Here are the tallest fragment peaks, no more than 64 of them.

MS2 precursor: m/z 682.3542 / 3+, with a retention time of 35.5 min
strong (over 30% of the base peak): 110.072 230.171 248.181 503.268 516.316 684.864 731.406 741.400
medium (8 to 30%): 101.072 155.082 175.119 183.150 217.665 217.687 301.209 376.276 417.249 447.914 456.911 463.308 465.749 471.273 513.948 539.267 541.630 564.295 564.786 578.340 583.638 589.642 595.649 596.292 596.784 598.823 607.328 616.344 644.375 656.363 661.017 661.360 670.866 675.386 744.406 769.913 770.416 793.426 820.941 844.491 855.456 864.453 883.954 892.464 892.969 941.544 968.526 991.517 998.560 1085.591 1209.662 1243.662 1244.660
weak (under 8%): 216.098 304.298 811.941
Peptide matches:
* (tmt)-SFSLEHM(ox)NIYDSK(tmt) (0.99)
PTMs: a TMT 6/10/11-plex tag on the N-terminus, oxidation on M7 and a TMT 6/10/11-plex tag on K13
Formula: C85[13C]8H143N19[15N]2O28S
Precursor mass error: +3.2 ppm
Bonds covered: 8 of 12
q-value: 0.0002
From protein: Ectonucleotide pyrophosphatase/phosphodiesterase family member 5 (Enpp5, P84039)
Residues: 103-115
Taxon: Rattus norvegicus
Fragment ions: Imm-H at 110.07 | whole tag at 230.17 | y1 at 376.28 | y2 at 463.31 | b6++ at 465.75 | b7++ at 539.27 | y3 at 578.34 | b8++ at 596.29 | prec-CH4SO+++ at 661.02 | y4 at 741.40 | b5 at 793.43 | y6 at 968.53

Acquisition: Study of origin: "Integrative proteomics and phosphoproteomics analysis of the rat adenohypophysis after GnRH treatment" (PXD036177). The sample comes from Rattus norvegicus. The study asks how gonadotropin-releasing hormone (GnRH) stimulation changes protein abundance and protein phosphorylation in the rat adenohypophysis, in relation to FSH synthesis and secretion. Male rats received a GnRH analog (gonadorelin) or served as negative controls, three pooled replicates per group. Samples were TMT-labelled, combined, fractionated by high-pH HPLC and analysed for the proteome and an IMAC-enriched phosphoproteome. Sample details: material: adenohypophysis; multiplexed conditions: negative control and GnRH (gonadorelin) treated. Enzyme used for proteolysis: trypsin. Acquired on Q Exactive HF with HCD.